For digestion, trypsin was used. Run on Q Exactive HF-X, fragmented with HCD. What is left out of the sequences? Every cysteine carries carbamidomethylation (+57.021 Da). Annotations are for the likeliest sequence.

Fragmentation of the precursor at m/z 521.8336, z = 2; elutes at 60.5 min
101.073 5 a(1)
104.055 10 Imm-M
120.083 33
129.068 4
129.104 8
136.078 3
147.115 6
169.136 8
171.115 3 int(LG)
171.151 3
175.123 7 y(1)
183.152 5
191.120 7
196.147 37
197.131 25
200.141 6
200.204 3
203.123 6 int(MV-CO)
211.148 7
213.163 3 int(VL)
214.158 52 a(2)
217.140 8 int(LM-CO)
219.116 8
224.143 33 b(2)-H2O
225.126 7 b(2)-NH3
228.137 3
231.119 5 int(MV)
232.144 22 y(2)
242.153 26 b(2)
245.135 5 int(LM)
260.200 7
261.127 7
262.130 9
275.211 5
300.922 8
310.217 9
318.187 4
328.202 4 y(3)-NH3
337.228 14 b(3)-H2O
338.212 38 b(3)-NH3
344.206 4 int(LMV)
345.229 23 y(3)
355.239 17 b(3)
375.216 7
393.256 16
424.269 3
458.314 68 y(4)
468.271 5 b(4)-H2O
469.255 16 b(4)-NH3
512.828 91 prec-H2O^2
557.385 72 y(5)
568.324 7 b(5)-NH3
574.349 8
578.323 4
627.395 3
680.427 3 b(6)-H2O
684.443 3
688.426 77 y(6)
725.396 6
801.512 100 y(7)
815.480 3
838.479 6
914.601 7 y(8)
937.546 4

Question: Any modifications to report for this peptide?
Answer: None.

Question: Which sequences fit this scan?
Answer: QLLMVLLGR, probability 0.99

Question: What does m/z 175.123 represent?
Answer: The ion y(1) accounts for m/z 175.123: the last residue (R), charge 1+.

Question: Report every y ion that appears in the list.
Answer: y1, y2, y3, y4, y5, y6, y7 and y8.